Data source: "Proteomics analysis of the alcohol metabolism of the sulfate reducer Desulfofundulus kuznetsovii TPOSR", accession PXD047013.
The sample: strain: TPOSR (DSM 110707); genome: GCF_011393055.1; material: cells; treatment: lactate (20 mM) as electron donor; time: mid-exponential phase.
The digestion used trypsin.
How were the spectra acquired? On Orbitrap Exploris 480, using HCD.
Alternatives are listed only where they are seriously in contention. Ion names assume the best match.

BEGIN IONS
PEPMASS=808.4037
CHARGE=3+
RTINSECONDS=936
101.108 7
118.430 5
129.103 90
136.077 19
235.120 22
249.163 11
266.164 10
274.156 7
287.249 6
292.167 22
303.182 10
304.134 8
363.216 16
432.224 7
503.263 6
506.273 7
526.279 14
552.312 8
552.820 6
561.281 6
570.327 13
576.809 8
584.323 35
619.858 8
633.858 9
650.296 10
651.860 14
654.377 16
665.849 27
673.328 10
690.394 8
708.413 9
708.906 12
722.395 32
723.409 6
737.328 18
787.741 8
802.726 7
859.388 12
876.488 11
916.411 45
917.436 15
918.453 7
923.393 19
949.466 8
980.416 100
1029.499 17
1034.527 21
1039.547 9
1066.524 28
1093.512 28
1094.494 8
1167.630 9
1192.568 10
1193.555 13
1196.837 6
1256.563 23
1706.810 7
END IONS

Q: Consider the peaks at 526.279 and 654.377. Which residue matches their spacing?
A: The gap equals 128.098 and corresponds to lysine (K), which has a residue mass of 128.095.

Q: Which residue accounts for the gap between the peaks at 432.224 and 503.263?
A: The residue mass of alanine (A) is 71.037, which matches the gap of 71.039.

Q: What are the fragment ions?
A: 303.182 y3 | 432.224 y4 | 503.263 y5 | 650.296 y6 | 737.328 y7 | 923.393 y9 | 980.416 y10 | 1093.512 y11 | 1256.563 y12 | 949.466 y18^2 | 1066.524 y20^2 | 292.167 b2 | 526.279 b4 | 654.377 b5 | 506.273 b8^2 | 1167.630 b10 | 584.323 b10^2 | 665.849 b11^2 | 722.395 b12^2 | 673.328 y7-CH4SO | 916.411 y10-CH4SO | 1029.499 y11-CH4SO | 1192.568 y12-CH4SO | 1034.527 y20-CH4SO^2 | 274.156 b2-H2O | 101.108 a1 | 802.726 prec-NH3^3 | 235.120 int PH | 266.164 int HK | 304.134 int M[Oxidation]GV | 363.216 int PHK | 136.077 Imm-Y

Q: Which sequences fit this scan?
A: KYPHKPIM[Oxidation]GVYLGGESM[Oxidation]AEGAR
Reliability: 99%

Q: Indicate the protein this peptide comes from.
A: Acetyltransferase (SAMN02745219_01243, A0A1M6ELP2, Desulfofundulus thermosubterraneus), residues 373 to 394.

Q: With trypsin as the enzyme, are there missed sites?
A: Count: 1. Location: after K1.

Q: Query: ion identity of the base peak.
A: The signal at m/z 980.416 is annotated y10: the last 10 residues (GGESMAEGAR), charge 1+.

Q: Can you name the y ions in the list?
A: y3, y4, y5, y6, y7, y9, y10, y11, y12, y18 and y20.